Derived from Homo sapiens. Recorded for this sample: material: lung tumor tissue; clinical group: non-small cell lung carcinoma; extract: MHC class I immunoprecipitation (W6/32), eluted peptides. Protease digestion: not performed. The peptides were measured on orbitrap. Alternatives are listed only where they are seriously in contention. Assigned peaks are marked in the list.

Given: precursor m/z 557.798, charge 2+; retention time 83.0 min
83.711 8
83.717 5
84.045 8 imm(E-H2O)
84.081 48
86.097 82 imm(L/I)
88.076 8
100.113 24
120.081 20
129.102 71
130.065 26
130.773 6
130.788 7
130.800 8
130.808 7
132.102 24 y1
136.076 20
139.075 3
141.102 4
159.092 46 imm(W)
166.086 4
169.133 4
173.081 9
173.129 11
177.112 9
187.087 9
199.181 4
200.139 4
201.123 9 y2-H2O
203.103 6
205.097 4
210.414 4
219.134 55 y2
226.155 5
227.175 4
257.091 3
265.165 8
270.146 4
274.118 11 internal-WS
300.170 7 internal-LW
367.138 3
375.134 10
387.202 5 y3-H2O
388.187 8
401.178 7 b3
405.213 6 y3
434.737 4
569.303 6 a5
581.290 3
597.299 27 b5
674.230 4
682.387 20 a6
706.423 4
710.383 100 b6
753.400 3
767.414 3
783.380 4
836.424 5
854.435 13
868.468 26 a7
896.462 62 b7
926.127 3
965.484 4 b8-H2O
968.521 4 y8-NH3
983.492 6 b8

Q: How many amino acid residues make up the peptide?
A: 9 amino acid residues.

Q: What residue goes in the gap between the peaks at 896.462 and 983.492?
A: The match is serine (S): gap 87.030, residue mass 87.032.

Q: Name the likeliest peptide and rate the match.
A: ERDPVLWSL - probable, 95%